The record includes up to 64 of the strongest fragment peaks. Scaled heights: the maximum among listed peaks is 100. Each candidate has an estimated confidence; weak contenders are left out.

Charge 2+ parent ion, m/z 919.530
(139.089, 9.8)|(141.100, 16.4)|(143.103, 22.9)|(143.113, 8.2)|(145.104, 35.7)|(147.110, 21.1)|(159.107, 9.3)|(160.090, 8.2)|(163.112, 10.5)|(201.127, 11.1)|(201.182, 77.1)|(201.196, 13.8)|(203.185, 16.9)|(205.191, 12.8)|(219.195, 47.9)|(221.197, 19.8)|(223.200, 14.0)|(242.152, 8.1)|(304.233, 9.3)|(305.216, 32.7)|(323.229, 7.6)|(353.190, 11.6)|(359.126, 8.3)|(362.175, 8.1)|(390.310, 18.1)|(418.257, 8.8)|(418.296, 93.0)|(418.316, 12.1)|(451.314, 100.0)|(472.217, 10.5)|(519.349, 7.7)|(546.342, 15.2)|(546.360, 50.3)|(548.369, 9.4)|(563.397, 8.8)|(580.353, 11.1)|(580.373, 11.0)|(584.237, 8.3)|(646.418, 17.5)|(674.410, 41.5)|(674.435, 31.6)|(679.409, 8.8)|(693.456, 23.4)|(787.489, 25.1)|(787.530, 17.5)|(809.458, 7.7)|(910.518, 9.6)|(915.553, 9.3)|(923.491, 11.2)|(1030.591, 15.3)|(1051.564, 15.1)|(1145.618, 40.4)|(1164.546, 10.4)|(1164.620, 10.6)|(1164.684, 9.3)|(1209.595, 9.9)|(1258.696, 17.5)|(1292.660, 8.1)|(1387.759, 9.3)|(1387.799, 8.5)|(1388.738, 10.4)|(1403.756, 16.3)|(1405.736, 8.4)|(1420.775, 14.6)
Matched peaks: 390.310 -> a1+ | 418.296 -> b1+ | 451.314 -> y1+ | 546.360 -> b2+ | 580.353 -> y2+ | 646.418 -> a3+ | 674.410 -> b3+ | 693.456 -> y3+ | 787.489 -> b4+ | 910.518 -> precursor-H2O++ | 915.553 -> b5+ | 923.491 -> y5+ | 1030.591 -> b6+ | 1051.564 -> y6+ | 1145.618 -> b7+ | 1164.620 -> y7+ | 1258.696 -> b8+ | 1387.759 -> b9+ | 1403.756 -> y9-NH3+ | 1420.775 -> y9+
What it could be:
1) (itraq8)-LQQIQDDLEK(itraq8): 99%
Calculated mass: 1837.0407 Da
Explained intensity: 45%
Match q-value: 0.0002
Organism: Arachis hypogaea
Precursor neutral mass: 1837.045 Da
Order not fixed by the main ion series: none

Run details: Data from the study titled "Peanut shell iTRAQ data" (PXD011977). Sample origin: Arachis hypogaea. Sample details: run type: fraction series; material: shell; extract: high-pH reversed-phase peptide fraction; itraq channels: mixed treatment conditions. Digestion was done with trypsin. Mass spectrometer used: TripleTOF 5600.